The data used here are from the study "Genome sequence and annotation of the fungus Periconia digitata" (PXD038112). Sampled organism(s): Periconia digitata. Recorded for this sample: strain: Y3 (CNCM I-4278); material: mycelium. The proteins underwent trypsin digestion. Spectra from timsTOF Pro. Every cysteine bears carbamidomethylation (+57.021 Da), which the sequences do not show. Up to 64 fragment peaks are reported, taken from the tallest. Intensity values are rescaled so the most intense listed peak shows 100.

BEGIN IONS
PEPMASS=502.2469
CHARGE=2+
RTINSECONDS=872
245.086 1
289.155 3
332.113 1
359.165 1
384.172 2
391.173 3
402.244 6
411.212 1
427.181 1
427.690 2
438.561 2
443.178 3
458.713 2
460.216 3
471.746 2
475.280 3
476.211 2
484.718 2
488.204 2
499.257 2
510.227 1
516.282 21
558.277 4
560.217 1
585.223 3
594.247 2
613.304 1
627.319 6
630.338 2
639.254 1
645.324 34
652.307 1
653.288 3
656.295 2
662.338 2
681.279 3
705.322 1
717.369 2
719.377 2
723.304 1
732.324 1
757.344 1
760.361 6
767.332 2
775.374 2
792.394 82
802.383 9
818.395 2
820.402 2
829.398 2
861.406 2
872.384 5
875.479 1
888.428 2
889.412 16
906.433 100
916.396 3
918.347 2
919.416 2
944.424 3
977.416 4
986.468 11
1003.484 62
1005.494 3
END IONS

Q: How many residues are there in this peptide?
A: Number of residues: 8.

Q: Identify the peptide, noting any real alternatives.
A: PNFENLNR
Confidence in the match: high, 99%

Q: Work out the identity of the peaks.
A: 289.155 is y(2) | 359.165 is b(3) | 402.244 is y(3) | 460.216 is a(4) | 488.204 is b(4) | 499.257 is y(4)-NH3 | 516.282 is y(4) | 585.223 is b(5)-NH3 | 627.319 is y(5)-H2O | 645.324 is y(5) | 775.374 is y(6)-NH3 | 792.394 is y(6) | 888.428 is y(7)-H2O | 889.412 is y(7)-NH3 | 906.433 is y(7) | 1003.484 is p

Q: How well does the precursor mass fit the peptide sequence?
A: The theoretical m/z is 502.2514, which gives an error of -9.0 ppm.

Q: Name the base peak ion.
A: That's y(7) at m/z 906.433, in other words the last 7 residues (NFENLNR), charge 1+.

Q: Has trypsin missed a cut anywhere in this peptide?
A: Zero.

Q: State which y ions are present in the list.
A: y2, y3, y4, y5, y6 and y7.